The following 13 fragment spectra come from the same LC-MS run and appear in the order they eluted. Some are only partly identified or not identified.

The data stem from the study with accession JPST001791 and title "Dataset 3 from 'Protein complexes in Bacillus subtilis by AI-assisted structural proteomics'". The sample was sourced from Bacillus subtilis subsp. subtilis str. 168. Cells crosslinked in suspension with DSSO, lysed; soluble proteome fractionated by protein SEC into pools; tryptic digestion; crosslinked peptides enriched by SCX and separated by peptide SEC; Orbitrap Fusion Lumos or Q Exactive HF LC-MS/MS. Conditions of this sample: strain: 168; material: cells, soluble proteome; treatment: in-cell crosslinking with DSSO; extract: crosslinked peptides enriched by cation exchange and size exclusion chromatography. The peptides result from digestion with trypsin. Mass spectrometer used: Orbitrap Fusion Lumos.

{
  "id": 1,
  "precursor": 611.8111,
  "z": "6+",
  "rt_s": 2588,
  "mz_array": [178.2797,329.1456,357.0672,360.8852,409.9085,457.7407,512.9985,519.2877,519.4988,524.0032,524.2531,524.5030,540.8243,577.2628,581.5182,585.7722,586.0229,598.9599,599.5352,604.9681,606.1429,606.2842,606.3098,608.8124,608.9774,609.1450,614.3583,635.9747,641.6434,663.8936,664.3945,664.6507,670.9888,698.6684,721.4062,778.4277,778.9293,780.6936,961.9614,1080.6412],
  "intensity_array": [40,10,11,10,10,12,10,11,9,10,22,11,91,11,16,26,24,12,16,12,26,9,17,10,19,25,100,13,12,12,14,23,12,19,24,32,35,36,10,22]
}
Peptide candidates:
- KGDYIHLSPNTHVNMSQSTNDVFPTAIHISTLK - 0.90
Precursor error: -2.1 ppm
Cleavages seen: 8 of 32
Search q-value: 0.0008
Stretches of unproven order: K1-S8, P9-S16, S18-T19, P24-K33
Assignments: 1080.6412 (y(10)), 540.8243 (y(10)++), 360.8852 (y(10)+++), 614.3583 (y(11)++), 409.9085 (y(11)+++), 663.8936 (y(12)++), 721.4062 (y(13)++), 778.4277 (y(14)++), 519.2877 (y(14)+++), 457.7407 (b(8)++), 598.9599 (b(16)+++), 961.9614 (b(17)++), 641.6434 (b(17)+++), 780.6936 (b(21)+++), 608.8124 (p-H2O^6), 608.9774 (p-NH3^6), 329.1456 (internal-NDV), 609.1450 (p-NH3^6 13C), 664.3945 (y(12)++ 13C), 778.9293 (y(14)++ 13C)

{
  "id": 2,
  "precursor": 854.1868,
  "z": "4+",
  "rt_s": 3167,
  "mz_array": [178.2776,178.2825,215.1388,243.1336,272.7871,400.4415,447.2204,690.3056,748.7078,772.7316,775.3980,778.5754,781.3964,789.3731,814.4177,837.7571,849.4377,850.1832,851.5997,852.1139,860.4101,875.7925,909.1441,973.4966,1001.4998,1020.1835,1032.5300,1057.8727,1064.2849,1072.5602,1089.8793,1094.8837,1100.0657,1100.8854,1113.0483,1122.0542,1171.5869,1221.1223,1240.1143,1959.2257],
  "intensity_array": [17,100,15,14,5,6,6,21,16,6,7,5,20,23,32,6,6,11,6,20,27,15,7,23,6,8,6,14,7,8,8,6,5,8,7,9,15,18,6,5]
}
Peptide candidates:
- IELGEIEHQLQTHDRVQESVVLAVDQGAGDK - 0.90
Precursor error: -1.2 ppm
Cleavages seen: 12 of 30
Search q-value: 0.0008
Stretches of unproven order: G4-S19, D25-Q26, G27-A28, G29-D30
Assignments: 447.2204 (y(5)), 690.3056 (y(7)), 789.3731 (y(8)), 860.4101 (y(9)), 973.4966 (y(10)), 1072.5602 (y(11)), 1020.1835 (y(28)+++), 1057.8727 (y(29)+++), 1100.8854 (y(30)+++), 243.1336 (b(2)), 1122.0542 (b(19)++), 1171.5869 (b(20)++), 781.3964 (b(20)+++), 1221.1223 (b(21)++), 814.4177 (b(21)+++), 852.1139 (b(22)+++), 875.7925 (b(23)+++), 1032.5300 (b(28)+++), 1089.8793 (b(30)+++), 1113.0483 (b(19)-H2O++), 215.1388 (a(2))

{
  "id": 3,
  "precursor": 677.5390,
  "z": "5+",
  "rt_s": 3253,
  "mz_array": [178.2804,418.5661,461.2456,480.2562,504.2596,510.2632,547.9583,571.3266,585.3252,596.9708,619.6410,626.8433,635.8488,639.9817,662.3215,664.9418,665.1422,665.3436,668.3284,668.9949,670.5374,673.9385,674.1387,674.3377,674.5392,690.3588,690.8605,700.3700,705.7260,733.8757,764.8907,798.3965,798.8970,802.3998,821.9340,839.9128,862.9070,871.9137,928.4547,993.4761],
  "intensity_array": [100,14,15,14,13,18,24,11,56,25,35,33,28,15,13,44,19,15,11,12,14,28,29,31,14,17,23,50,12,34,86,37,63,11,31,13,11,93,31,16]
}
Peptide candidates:
- HIALNHVSSPLTEELM(ox)ESADLVLAM(ox)THQHK - 0.90
Precursor error: -1.9 ppm
Cleavages seen: 9 of 29
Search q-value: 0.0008
Stretches of unproven order: H1-S9, P10-L11, A19-K30
Assignments: 690.3588 (y(12)++), 733.8757 (y(13)++), 798.3965 (y(14)++), 871.9137 (y(15)++), 928.4547 (y(16)++), 662.3215 (y(17)+++), 480.2562 (b(9)++), 585.3252 (b(11)++), 635.8488 (b(12)++), 700.3700 (b(13)++), 764.8907 (b(14)++), 510.2632 (b(14)+++), 547.9583 (b(15)+++), 596.9708 (b(16)+++), 639.9817 (b(17)+++), 668.9949 (b(18)+++), 839.9128 (y(15)-CH4SO++), 862.9070 (y(15)-H2O++), 626.8433 (b(12)-H2O++), 673.9385 (p-H2O^5), 674.1387 (p-NH3^5), 674.3377 (p-NH3^5 13C), 674.5392 (p-NH3^5 13C2), 690.8605 (y(12)++ 13C), 798.8970 (y(14)++ 13C)

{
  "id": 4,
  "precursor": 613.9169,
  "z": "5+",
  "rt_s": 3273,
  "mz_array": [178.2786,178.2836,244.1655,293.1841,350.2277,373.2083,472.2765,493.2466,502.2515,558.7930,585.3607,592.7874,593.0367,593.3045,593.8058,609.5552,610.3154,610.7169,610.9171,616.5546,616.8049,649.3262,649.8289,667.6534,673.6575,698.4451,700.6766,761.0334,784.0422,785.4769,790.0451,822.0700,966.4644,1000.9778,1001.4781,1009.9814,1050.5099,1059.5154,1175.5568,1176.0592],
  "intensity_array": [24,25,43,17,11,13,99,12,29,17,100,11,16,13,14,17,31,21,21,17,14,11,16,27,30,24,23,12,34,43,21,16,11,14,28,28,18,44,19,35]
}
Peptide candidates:
- HLEHSINTALSLDAEHYSVYSLIVEPK - 0.90
Precursor error: -0.8 ppm
Cleavages seen: 11 of 26
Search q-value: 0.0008
Stretches of unproven order: H1-A9, S11-Y17, P26-K27
Assignments: 244.1655 (y(2)), 373.2083 (y(3)), 472.2765 (y(4)), 585.3607 (y(5)), 293.1841 (y(5)++), 698.4451 (y(6)), 785.4769 (y(7)), 502.2515 (b(9)++), 558.7930 (b(10)++), 966.4644 (b(17)++), 1009.9814 (b(18)++), 673.6575 (b(18)+++), 1059.5154 (b(19)++), 761.0334 (b(20)+++), 790.0451 (b(21)+++), 493.2466 (b(9)-H2O++), 593.3045 (b(11)-H2O++), 1000.9778 (b(18)-H2O++), 1001.4781 (b(18)-NH3++), 1050.5099 (b(19)-H2O++), 1175.5568 (b(21)-H2O++), 1176.0592 (b(21)-NH3++), 610.3154 (p-H2O^5), 593.8058 (b(11)-H2O++ 13C)

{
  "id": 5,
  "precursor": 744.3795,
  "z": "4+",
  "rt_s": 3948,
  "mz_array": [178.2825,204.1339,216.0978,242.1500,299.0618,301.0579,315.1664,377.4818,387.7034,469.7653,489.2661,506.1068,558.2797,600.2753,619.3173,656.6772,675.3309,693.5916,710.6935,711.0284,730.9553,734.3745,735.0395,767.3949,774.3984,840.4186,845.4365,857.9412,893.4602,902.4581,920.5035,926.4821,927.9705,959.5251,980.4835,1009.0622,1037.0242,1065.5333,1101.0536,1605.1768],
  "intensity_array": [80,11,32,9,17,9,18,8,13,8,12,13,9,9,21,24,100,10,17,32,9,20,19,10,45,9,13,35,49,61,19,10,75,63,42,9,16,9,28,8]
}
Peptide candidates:
- GLLGHSDADVLLHTVADAC[+71.0371]LGAVGEGDIGK - 0.90
Assignments: 204.1339 (y(2)), 489.2661 (y(5)), 675.3309 (y(7)), 774.3984 (y(8)), 387.7034 (y(8)++), 845.4365 (y(9)), 902.4581 (y(10)), 857.9412 (b(17)++), 893.4602 (b(18)++), 980.4835 (b(19)++), 1037.0242 (b(20)++), 1065.5333 (b(21)++), 710.6935 (b(21)+++), 1101.0536 (b(22)++), 734.3745 (b(22)+++), 767.3949 (b(23)+++), 242.1500 (internal-LGA), 711.0284 (b(21)+++ 13C)

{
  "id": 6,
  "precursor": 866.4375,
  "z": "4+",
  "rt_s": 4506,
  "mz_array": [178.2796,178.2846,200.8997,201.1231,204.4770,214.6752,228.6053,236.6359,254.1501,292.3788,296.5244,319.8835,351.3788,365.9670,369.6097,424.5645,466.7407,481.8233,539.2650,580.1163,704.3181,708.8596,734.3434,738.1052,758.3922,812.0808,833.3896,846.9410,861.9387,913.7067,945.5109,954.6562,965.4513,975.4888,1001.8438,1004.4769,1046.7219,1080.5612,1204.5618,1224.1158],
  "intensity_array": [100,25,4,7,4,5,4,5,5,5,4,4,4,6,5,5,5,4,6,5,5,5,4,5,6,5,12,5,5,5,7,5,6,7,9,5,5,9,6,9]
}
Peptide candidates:
- IREYAAGENAEVIVVC[+71.0371]AKIESEIAELEGEEK - 0.60
- something else - 0.40
Assignments: 833.3896 (y(7)), 1080.5612 (y(19)++), 1004.4769 (b(9)), 1204.5618 (b(11)), 708.8596 (b(13)++), 758.3922 (b(14)++), 861.9387 (p-H2O++++)

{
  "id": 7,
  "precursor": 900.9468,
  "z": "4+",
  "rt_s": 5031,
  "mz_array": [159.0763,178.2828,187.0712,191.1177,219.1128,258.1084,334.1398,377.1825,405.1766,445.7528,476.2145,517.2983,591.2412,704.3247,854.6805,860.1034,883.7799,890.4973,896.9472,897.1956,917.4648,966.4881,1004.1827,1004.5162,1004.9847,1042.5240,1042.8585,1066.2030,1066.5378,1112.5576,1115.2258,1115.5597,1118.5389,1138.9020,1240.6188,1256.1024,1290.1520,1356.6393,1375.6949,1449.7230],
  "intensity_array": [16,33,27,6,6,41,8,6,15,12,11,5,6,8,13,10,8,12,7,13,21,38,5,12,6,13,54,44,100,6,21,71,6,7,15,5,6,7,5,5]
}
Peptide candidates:
- DAAFADIFTAVQQHAVEAERYDYVPLYEIQK - 0.90
Precursor error: +0.2 ppm
Cleavages seen: 11 of 30
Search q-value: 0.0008
Stretches of unproven order: D1-A2, V11-V24, P25-Y27, E28-K31
Assignments: 517.2983 (y(4)), 890.4973 (y(7)), 445.7528 (y(7)++), 860.1034 (y(21)+++), 883.7799 (y(22)+++), 1375.6949 (y(23)++), 917.4648 (y(23)+++), 966.4881 (y(24)+++), 1004.1827 (y(25)+++), 1042.5240 (y(26)+++), 1066.2030 (y(27)+++), 1115.2258 (y(28)+++), 1138.9020 (y(29)+++), 187.0712 (b(2)), 258.1084 (b(3)), 405.1766 (b(4)), 476.2145 (b(5)), 591.2412 (b(6)), 704.3247 (b(7)), 159.0763 (a(2)), 377.1825 (a(4)), 191.1177 (internal-AF-CO), 219.1128 (internal-AF), 334.1398 (internal-FAD), 1004.5162 (y(25)+++ 13C), 1066.5378 (y(27)+++ 13C), 1115.5597 (y(28)+++ 13C)

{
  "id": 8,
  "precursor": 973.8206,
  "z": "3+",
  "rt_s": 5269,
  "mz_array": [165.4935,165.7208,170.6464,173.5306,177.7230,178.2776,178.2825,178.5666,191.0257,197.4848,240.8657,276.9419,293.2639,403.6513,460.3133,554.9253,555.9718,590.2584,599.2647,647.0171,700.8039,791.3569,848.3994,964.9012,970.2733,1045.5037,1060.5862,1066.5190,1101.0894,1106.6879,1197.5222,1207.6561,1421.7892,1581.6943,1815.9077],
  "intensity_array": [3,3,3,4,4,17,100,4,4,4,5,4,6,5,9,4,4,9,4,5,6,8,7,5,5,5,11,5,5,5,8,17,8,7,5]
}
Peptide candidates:
- RYTAMNTETEMAVTIFESAEIASLIK - 0.60
- something else - 0.40
Assignments: 460.3133 (y(4)), 1060.5862 (y(10)), 1207.6561 (y(11)), 1421.7892 (y(13)), 1197.5222 (b(10)), 599.2647 (b(10)++), 590.2584 (b(10)-H2O++), 1581.6943 (b(14)-H2O), 791.3569 (b(14)-H2O++)

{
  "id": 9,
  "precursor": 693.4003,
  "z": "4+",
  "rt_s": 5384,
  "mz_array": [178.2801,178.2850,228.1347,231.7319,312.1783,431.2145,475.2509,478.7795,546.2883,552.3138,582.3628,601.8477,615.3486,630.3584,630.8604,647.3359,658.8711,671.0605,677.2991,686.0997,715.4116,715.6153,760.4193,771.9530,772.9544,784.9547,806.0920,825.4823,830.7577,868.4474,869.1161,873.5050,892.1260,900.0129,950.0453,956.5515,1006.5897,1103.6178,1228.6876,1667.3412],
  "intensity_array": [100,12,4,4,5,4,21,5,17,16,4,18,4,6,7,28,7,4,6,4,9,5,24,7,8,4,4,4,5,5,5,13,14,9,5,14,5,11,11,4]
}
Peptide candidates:
- ASGRSLLTGLFVGGIIGGAAVLLTAPSSGK - 0.90
Precursor error: -1.1 ppm
Cleavages seen: 13 of 29
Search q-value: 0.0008
Stretches of unproven order: A1-L10, G17-A20, P26-K30
Assignments: 475.2509 (y(5)), 546.2883 (y(6)), 647.3359 (y(7)), 760.4193 (y(8)), 873.5050 (y(9)), 1228.6876 (y(14)), 784.9547 (y(18)++), 956.5515 (b(10)), 478.7795 (b(10)++), 1103.6178 (b(11)), 552.3138 (b(11)++), 601.8477 (b(12)++), 630.3584 (b(13)++), 658.8711 (b(14)++), 715.4116 (b(15)++), 771.9530 (b(16)++), 900.0129 (b(20)++), 825.4823 (y(19)-H2O++), 228.1347 (internal-GGI), 630.8604 (b(13)++ 13C)

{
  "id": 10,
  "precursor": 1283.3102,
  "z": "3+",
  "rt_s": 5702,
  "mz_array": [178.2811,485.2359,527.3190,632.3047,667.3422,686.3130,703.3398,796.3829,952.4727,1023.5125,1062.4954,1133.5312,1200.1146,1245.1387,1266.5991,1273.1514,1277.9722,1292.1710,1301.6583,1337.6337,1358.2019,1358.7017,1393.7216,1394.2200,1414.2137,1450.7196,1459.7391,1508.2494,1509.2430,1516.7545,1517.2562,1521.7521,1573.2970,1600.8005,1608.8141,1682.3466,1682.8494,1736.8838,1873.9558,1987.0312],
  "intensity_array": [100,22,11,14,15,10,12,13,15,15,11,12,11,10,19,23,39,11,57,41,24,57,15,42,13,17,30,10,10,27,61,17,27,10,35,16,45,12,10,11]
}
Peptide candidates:
- AIDNAFALDMALGGSTNTVLHTLALANEAGVEYSLER - 0.90
Precursor error: -0.3 ppm
Cleavages seen: 16 of 36
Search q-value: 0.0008
Stretches of unproven order: A1-A5, D9-M10, G14-L23, N27-E28, G30-V31, Y33-R37
Assignments: 667.3422 (y(5)), 796.3829 (y(6)), 952.4727 (y(8)), 1023.5125 (y(9)), 1266.5991 (y(11)), 1337.6337 (y(12)), 1450.7196 (y(13)), 1521.7521 (y(14)), 1273.1514 (y(24)++), 1301.6583 (y(25)++), 1358.2019 (y(26)++), 1393.7216 (y(27)++), 1516.7545 (y(29)++), 1573.2970 (y(30)++), 1608.8141 (y(31)++), 1682.3466 (y(32)++), 485.2359 (b(5)), 632.3047 (b(6)), 703.3398 (b(7)), 1062.4954 (b(10)), 1133.5312 (b(11)), 1508.2494 (y(29)-NH3++), 686.3130 (b(7)-NH3), 1358.7017 (y(26)++ 13C), 1394.2200 (y(27)++ 13C), 1517.2562 (y(29)++ 13C), 1682.8494 (y(32)++ 13C)

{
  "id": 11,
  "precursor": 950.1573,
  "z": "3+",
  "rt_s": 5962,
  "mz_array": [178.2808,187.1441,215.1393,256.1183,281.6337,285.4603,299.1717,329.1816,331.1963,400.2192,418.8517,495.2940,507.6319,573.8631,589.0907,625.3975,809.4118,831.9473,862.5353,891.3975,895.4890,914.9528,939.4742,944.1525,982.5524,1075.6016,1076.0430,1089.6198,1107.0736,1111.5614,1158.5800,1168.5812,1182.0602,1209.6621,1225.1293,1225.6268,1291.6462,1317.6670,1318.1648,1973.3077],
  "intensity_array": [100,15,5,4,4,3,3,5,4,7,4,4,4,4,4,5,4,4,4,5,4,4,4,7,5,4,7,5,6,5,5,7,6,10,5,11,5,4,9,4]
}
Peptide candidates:
- TINALNALEFEELVTFSDVLSVMHR - 0.90
Precursor error: +0.8 ppm
Cleavages seen: 7 of 24
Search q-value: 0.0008
Stretches of unproven order: T1-I2, L8-V14, T15-R25
Assignments: 1291.6462 (y(11)), 1076.0430 (y(18)++), 1111.5614 (y(19)++), 1168.5812 (y(20)++), 1225.1293 (y(21)++), 1317.6670 (y(23)++), 215.1393 (b(2)), 329.1816 (b(3)), 400.2192 (b(4)), 939.4742 (y(8)-NH3), 495.2940 (b(5)-H2O), 187.1441 (a(2)), 944.1525 (p-H2O+++), 299.1717 (internal-INA), 1225.6268 (y(21)++ 13C), 1318.1648 (y(23)++ 13C)

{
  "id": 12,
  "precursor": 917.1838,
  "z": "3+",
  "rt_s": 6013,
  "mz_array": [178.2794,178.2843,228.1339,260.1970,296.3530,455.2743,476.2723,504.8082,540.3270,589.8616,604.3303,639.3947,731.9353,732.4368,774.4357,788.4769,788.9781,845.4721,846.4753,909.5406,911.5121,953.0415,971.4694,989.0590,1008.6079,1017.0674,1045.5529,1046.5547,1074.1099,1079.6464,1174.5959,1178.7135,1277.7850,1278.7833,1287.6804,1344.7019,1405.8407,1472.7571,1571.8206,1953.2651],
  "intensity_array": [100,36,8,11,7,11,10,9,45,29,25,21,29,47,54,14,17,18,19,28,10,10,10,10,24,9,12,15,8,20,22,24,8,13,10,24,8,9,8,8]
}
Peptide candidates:
- TPQLTLLAAVAVVQGIEEAAGIQTDIK - 0.90
- PTQLTLLAAVAVVQGIEEAAGIQTDIK - 0.05
Two adjacent residues could be the other way round.
Precursor error: +0.8 ppm
Cleavages seen: 14 of 26
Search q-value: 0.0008
Stretches of unproven order: T1-A9, E18-A19, G21-I22, T24-D25, I26-K27
Assignments (first sequence): 260.1970 (y(2)), 476.2723 (y(4)), 604.3303 (y(5)), 774.4357 (y(7)), 845.4721 (y(8)), 1045.5529 (y(10)), 1174.5959 (y(11)), 1287.6804 (y(12)), 1344.7019 (y(13)), 1472.7571 (y(14)), 1571.8206 (y(15)), 909.5406 (b(9)), 1008.6079 (b(10)), 1079.6464 (b(11)), 1178.7135 (b(12)), 1277.7850 (b(13)), 1405.8407 (b(14)), 911.5121 (p-NH3+++), 228.1339 (internal-VQ), 846.4753 (y(8) 13C), 1046.5547 (y(10) 13C)

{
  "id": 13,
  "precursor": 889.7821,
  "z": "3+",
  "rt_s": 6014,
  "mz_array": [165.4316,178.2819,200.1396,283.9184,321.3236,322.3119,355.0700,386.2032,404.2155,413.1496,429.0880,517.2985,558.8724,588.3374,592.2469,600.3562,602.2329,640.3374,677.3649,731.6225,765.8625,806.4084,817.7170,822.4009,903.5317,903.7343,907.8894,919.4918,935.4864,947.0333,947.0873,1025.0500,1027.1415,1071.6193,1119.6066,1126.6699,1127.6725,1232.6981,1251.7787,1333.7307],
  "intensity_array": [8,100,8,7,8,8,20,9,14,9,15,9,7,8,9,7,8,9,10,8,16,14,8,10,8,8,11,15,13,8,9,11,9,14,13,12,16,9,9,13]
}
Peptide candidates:
- EMDM(ox)LLATGEQVTISLLSMALQEK - 0.60
- EM(ox)DMLLATGEQVTISLLSMALQEK - 0.30
The fragments leave the site open.
Assignments (first sequence): 404.2155 (y(3)), 517.2985 (y(4)), 588.3374 (y(5)), 806.4084 (y(7)), 919.4918 (y(8)), 1119.6066 (y(10)), 1232.6981 (y(11)), 1333.7307 (y(12)), 386.2032 (y(3)-H2O)